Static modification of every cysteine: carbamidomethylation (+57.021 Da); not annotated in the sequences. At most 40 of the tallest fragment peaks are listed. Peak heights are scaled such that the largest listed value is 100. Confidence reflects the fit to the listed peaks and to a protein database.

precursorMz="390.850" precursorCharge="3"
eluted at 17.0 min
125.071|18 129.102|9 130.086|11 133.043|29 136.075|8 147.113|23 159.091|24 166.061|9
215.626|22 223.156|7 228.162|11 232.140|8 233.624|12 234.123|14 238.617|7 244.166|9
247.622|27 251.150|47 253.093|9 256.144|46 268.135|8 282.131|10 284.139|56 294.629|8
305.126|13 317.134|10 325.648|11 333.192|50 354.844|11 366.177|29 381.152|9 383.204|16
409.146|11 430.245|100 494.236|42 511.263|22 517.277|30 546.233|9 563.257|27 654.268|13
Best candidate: LHDQCSPWK (very strong)
Formula: C51H75N15O15S
Monoisotopic mass: 1169.5288 Da
Intensity explained: 71%
Cleavages seen: 7 of 8
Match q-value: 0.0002
Observed mass: 1169.528 Da
Annotation:
- 147.113: y1
- 333.192: y2
- 430.245: y3
- 215.626: y3(2+)
- 517.277: y4
- 251.150: b2
- 366.177: b3
- 494.236: b4
- 247.622: b4(2+)
- 654.268: b5
- 129.102: y1-H2O
- 130.086: y1-NH3
- 238.617: b4-H2O(2+)
- 223.156: a2
- 253.093: int. HD
- 256.144: int. PW-CO
- 284.139: int. PW
- 381.152: int. HDQ
- 133.043: imm(C(cam))
- 159.091: imm(W)

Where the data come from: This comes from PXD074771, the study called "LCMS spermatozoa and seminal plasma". Organism: Equus caballus. Conditions of this sample: material: spermatozoa (semen pellet). Enzymatic digestion was performed using trypsin. Fragmentation by HCD; spectra measured on Q Exactive HF.